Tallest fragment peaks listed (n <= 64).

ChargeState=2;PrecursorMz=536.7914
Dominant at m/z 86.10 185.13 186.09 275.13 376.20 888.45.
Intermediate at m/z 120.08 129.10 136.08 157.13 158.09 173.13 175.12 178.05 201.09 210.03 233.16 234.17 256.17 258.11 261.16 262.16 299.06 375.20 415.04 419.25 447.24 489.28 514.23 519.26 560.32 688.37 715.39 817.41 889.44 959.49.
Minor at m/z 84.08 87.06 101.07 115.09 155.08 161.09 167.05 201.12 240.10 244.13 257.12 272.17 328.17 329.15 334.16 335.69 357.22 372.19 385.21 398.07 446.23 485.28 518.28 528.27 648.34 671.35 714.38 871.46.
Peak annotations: {"175.12": "y1", "489.28": "y4", "560.32": "y5", "688.37": "y6", "817.41": "y7", "888.45": "y8", "959.49": "y9", "185.13": "b2", "256.17": "b3", "385.21": "b4", "158.09": "y1-NH3", "671.35": "y6-NH3", "335.69": "y6-H2O^2", "157.13": "a2", "329.15": "internal-AEQ", "86.10": "L/I immonium", "87.06": "N immonium", "101.07": "Q immonium"}
Top candidate: IAAEQALNSR, probability 99%
Precursor mass error: +0.9 ppm | Explained intensity: 36% | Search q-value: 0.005

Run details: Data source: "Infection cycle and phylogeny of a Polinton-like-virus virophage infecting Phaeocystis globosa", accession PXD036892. The study isolates and characterises a virophage (PgVV-14T) that co-infects the alga Phaeocystis globosa together with the giant virus PgV-14T. Proteomics was done on purified viral particles, a virophage-only lysate, and infected versus control cells at early, middle and late infection (4, 6 and 8 h). Cleaved with trypsin. The fragmentation method was HCD.